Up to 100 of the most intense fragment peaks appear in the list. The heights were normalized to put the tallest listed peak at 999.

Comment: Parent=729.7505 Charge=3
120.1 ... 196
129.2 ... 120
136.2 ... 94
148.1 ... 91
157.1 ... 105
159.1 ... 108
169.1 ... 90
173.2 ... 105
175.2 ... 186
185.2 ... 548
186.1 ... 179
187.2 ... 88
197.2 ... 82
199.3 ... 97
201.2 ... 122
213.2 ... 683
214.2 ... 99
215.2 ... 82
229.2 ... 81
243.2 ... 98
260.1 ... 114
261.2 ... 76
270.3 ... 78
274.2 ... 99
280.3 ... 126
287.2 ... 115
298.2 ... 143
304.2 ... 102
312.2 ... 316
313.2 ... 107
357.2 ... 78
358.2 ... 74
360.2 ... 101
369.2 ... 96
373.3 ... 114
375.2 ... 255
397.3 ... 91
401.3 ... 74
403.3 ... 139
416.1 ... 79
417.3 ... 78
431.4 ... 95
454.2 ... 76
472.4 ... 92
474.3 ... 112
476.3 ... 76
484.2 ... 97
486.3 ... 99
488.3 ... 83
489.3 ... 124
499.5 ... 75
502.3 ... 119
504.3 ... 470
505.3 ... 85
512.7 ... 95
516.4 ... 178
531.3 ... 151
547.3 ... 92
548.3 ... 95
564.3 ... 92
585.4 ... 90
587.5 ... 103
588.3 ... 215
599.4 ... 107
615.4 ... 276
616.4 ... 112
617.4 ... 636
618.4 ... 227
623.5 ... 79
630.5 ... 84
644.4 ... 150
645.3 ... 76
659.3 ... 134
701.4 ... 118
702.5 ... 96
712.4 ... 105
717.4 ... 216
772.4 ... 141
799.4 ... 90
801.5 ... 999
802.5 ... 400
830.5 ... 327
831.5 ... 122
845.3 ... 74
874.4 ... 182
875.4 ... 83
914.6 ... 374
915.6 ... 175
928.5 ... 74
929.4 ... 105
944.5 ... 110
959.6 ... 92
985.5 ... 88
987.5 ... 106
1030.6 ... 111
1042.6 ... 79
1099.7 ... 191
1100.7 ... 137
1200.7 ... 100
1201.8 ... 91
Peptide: IVVFGVSGDITGQLALLETVR (confidence 0.99)
Chemical formula: C99H167N25O30
Mass error: -0.6 ppm
Backbone bonds with an ion: 15 of 20
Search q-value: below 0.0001
Species: Salmonella phage
Neutral mass: 2186.230 Da
Residues whose order the peaks leave open: I1-V2, F4-G5, S7-D9, A15-L16
Matched peaks: y1 at 175.2; y2 at 274.2; y3 at 375.2; y4 at 504.3; y5 at 617.4; y7 at 801.5; y7++ at 401.3; y8 at 914.6; y9 at 1042.6; y10 at 1099.7; y11 at 1200.7; b2 at 213.2; b3 at 312.2; b5 at 516.4; b6 at 615.4; b9 at 874.4; y1-H2O at 157.1; y3-H2O at 357.2; y4-H2O at 486.3; y5-H2O at 599.4; a2 at 185.2; a4 at 431.4; a5 at 488.3; Imm-F at 120.1; y4 isotope at 505.3; b6 isotope at 616.4; y5 isotope at 618.4; y7 isotope at 802.5; b9 isotope at 875.4; y8 isotope at 915.6; y10 isotope at 1100.7; y11 isotope at 1201.8

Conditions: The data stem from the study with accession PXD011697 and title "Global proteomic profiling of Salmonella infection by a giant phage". Source organism: Salmonella phage SPN3US. Recorded for this sample: material: cells; medium: M9CA medium with glucose. Digestion: trypsin. The mass spectrometer was Orbitrap Fusion Lumos. Fragment masses are of low resolution, good to about 0.5 m/z.